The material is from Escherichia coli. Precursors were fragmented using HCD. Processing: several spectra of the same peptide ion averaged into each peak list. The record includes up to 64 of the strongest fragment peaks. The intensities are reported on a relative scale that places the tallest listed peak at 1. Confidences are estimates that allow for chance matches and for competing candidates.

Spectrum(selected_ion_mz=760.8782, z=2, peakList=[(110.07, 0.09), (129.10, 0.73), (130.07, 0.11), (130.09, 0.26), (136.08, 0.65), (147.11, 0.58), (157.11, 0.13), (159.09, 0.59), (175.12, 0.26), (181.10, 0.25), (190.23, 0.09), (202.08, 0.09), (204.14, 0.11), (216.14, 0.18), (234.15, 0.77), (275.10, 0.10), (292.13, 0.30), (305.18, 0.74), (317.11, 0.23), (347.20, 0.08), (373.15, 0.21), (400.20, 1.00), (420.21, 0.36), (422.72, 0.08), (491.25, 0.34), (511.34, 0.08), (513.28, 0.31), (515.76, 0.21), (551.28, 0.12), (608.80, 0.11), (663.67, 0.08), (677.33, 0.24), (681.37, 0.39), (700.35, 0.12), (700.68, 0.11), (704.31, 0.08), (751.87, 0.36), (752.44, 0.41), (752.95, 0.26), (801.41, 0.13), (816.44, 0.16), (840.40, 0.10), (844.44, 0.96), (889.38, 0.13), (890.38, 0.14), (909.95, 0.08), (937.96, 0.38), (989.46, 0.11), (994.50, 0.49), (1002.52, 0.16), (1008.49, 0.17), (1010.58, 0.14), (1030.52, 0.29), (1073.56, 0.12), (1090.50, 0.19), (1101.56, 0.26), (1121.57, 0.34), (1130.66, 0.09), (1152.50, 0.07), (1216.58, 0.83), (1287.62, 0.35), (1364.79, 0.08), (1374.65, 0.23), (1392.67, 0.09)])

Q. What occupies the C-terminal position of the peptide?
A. Lysine, i.e. K.

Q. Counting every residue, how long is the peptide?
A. 14 amino acid residues.

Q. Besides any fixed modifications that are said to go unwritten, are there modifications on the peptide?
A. None to report.

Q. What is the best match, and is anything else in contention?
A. RAGDLPAYWADASK
Match confidence: secure, 99%
Also possible: none found

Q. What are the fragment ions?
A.
147.11	y1
234.15	y2
305.18	y3
420.21	y4
491.25	y5
677.33	y6
840.40	y7
1008.49	y9
1121.57	y10
400.20	b4
513.28	b5
681.37	b7
844.44	b8
422.72	b8(2+)
1030.52	b9
515.76	b9(2+)
1101.56	b10
551.28	b10(2+)
1216.58	b11
608.80	b11(2+)
1287.62	b12
1374.65	b13
129.10	y1-H2O
130.09	y1-NH3
216.14	y2-H2O
816.44	a8
1002.52	a9
1073.56	a10
751.87	precursor-H2O(2+)
373.15	internal WAD
704.31	internal PAYWAD
136.08	Y immonium
159.09	W immonium

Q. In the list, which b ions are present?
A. b4, b5, b7, b8, b9, b10, b11, b12 and b13.

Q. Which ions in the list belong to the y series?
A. y1, y2, y3, y4, y5, y6, y7, y9 and y10.

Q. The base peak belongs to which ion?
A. m/z 400.20 = b4; the first 4 residues (RAGD), charge 1+.